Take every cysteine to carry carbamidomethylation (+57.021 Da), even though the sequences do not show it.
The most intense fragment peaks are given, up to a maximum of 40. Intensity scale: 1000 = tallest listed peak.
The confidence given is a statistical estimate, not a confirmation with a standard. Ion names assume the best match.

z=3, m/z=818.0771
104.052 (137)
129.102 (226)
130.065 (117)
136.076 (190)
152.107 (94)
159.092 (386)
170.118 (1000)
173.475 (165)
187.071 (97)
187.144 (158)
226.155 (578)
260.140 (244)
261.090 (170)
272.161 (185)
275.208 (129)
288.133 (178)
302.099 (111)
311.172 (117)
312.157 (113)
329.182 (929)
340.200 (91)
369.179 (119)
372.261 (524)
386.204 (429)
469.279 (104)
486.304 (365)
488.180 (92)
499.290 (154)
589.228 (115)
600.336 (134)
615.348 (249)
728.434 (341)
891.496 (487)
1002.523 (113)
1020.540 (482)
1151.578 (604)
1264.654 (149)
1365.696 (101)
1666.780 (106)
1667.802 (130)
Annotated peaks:
104.052 imm(M)
129.102 y(1)-H2O
136.076 imm(Y)
159.092 imm(W)
187.071 internal GE
226.155 internal PK
260.140 internal TW-CO
261.090 internal ME
272.161 internal K[hydroxyisobutyryl]G
275.208 y(2)
288.133 internal TW
302.099 internal GED
311.172 b(2)-H2O
312.157 b(2)-NH3
329.182 b(2)
340.200 internal NPK
369.179 b(3)-NH3
372.261 y(3)
386.204 b(3)
469.279 y(4)-NH3
486.304 y(4)
488.180 internal WGED
499.290 b(4)
600.336 b(5)
615.348 y(5)
728.434 y(6)
891.496 y(7)
1002.523 y(8)-H2O
1020.540 y(8)
1151.578 y(9)
1264.654 y(10)
Candidate: NK[hydroxyisobutyryl]GITWGEDTLMEYLENPKK
Conf.: 90%
Calculated monoisotopic mass: 2451.1992 Da | Precursor error: +4.2 ppm | Bond coverage: 13 of 19 | Organism: Mus musculus | Precursor neutral mass: 2451.209 Da | Residues the ladder does not order: N1-K2, W6-T10

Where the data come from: The sample derives from Mus musculus. The digest was prepared with trypsin. Data were collected with HCD fragmentation on Q Exactive Plus.